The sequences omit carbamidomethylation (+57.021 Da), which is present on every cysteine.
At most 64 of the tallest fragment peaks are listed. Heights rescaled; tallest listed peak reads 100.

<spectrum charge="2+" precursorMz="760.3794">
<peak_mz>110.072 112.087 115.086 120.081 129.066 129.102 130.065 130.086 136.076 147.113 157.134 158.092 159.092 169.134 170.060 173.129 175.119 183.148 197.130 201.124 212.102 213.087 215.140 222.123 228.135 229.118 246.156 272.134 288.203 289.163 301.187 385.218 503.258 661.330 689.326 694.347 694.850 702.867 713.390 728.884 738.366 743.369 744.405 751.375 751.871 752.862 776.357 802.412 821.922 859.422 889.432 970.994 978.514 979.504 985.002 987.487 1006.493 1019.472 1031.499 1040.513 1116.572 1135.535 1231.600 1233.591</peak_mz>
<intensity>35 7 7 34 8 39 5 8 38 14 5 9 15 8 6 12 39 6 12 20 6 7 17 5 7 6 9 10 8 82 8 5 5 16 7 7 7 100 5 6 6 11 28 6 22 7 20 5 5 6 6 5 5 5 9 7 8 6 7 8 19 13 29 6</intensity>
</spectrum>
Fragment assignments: 112.087 Imm-R-NH3, 120.081 Imm-F, 158.092 y1-NH3, 175.119 y1, 201.124 a2, 228.135 internal QV, 229.118 b2, 272.134 y2-NH3, 289.163 y2, 385.218 b3, 503.258 y4, 661.330 b5, 694.347 y11-NH3++, 694.850 y11-NH3++ iso1, 702.867 y11++, 744.405 y6, 751.375 parent-H2O++, 751.871 parent-NH3++, 776.357 b6, 859.422 y7, 889.432 b7, 1006.493 y8, 1116.572 b9, 1135.535 y9, 1231.600 b10
ID: N(deam)LREFDLQVDNR
Certainty: high
PTMs: deamidation on N1
Calculated mass: 1518.7427 Da
Share of listed intensity explained: 57%
Bonds covered: 11 of 11
Protein match: Laminin subunit gamma-2 (LAMC2, Q13753)
Neutral mass: 1518.744 Da
Order taken from the database: none

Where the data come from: The sample comes from Homo sapiens. Sample details: material: integrin adhesion complexes from keratinocytes; time: 72 h culture; extract: DTBP-crosslinked integrin adhesion complex isolation, in-gel trypsin digestion. The proteins underwent trypsin digestion. Run on Q Exactive HF.